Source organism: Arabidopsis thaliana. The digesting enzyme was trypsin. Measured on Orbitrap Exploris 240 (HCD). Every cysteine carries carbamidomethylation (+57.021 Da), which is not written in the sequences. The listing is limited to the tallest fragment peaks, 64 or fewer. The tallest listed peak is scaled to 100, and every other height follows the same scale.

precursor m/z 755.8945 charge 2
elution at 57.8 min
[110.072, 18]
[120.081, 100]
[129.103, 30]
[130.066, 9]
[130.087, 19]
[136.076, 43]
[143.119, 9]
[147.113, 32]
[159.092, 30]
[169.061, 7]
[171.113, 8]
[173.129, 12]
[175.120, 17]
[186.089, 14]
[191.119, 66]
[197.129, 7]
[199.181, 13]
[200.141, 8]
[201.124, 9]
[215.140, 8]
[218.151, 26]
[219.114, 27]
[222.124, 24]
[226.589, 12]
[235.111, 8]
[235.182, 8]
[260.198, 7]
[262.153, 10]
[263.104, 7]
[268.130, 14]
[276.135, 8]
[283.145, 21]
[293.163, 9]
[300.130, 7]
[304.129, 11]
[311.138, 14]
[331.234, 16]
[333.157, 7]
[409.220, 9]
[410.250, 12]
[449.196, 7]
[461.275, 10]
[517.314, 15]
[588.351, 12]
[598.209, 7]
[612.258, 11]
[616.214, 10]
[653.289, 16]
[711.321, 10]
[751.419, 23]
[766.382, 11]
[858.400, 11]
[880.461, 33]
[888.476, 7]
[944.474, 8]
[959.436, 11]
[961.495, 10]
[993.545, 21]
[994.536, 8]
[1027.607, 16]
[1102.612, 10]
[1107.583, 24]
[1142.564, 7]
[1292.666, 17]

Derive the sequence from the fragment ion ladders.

Taking the precursor at m/z 755.8945 with its charge of 2+, we get a neutral mass of 1509.774 Da.

y ions, from the C-terminus, starting at water plus a proton (19.018):
y1 147.113: +128.095 = K
y2 218.151: +71.038 = A
y3 331.234: +113.083 = L/I
y4 517.314: +186.080 = W
y5 588.351: +71.037 = A
y6 751.419: +163.068 = Y
y7 880.461: +129.042 = E
y8 993.545: +113.084 = L/I
y9 1107.583: +114.038 = N
y11 1292.666: +185.083 = a gap that could be A + N, or G + Q
Intact peptide (MH+) less the final y ion: 218.12 = a gap that could be A + F

b series, reading in from the N-terminus, initial value a proton (1.007):
b2 219.114: +218.107 = a gap that could be A + F
b3 276.135: +57.021 = G

b 276.135 plus y 1107.583 differs from the neutral mass plus two protons by 128.07 = Q

Result: [gap 218.107]GQNLEYAWLAK, incomplete where a mass is shown. I and L are not distinguished.

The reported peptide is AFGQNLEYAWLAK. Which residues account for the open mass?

AF weighs 218.106, for the gap of 218.107.
Peptide mass: 1509.762 Da (calculated).

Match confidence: confident, 99%
Fragment assignments:
* 120.081 = Imm-F
* 129.103 = y1-H2O
* 130.087 = y1-NH3
* 136.076 = Imm-Y
* 147.113 = y1
* 159.092 = Imm-W
* 186.089 = internal-GQ
* 191.119 = a2
* 200.141 = y2-H2O
* 201.124 = y2-NH3
* 218.151 = y2
* 219.114 = b2
* 276.135 = b3
* 300.130 = internal-GQN
* 331.234 = y3
* 333.157 = internal-FGQ
* 517.314 = y4
* 588.351 = y5
* 751.419 = y6
* 880.461 = y7
* 993.545 = y8
* 1107.583 = y9
* 1292.666 = y11